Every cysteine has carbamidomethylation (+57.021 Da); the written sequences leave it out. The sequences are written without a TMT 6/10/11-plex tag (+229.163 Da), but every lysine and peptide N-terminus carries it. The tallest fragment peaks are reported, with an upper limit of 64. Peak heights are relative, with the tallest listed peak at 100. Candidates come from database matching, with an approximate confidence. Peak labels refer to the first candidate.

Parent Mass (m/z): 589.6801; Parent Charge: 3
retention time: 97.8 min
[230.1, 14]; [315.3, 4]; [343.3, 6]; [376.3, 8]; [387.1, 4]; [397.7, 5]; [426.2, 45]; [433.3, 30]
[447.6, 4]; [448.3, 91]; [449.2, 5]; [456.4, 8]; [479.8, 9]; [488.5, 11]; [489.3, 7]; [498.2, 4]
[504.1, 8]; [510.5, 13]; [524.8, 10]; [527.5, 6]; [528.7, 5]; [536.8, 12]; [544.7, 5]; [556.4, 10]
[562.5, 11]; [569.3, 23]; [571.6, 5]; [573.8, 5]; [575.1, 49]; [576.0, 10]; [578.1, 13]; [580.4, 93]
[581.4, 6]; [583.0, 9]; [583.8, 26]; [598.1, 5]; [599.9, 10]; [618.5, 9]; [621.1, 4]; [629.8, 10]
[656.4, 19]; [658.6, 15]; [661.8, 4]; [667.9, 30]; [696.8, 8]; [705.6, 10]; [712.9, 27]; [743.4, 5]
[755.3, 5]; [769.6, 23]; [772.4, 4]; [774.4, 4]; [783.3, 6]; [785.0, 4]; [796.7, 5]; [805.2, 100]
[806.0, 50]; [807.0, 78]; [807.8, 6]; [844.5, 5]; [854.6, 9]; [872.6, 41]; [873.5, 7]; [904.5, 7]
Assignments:
m/z 376.3: y1 +K
m/z 433.3: y2 +G
m/z 562.5: y3 +E
m/z 772.4: y5 +PI
m/z 556.4: y8²⁺ +SE(na)T
m/z 599.9: y9²⁺ +S
m/z 712.9: y11²⁺ +LL
m/z 343.3: b1 +L
m/z 456.4: b2 +L
m/z 569.3: b3 +L
m/z 743.4: b5 +SS
m/z 667.9: b10²⁺
m/z 315.3: a1
m/z 656.4: b4 or y10²⁺
m/z 583.8: precursor-H2O³⁺
Ranked matches:
1. LLLSSETPIEGK with a sodium ion in place of a proton (+21.982 Da); the site is not settled - 90%
Protein match: Adipocyte plasma membrane-associated protein (APMAP, Q9HDC9); Position in protein: 184-195; Measured neutral mass: 1766.018 Da

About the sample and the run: Sample source (organism): Homo sapiens. Conditions of this sample: fraction: 17. The enzyme used for digestion was trypsin. MS/MS on Orbitrap Fusion Lumos, fragmentation by CID. Fragment m/z values are accurate only to about 0.5.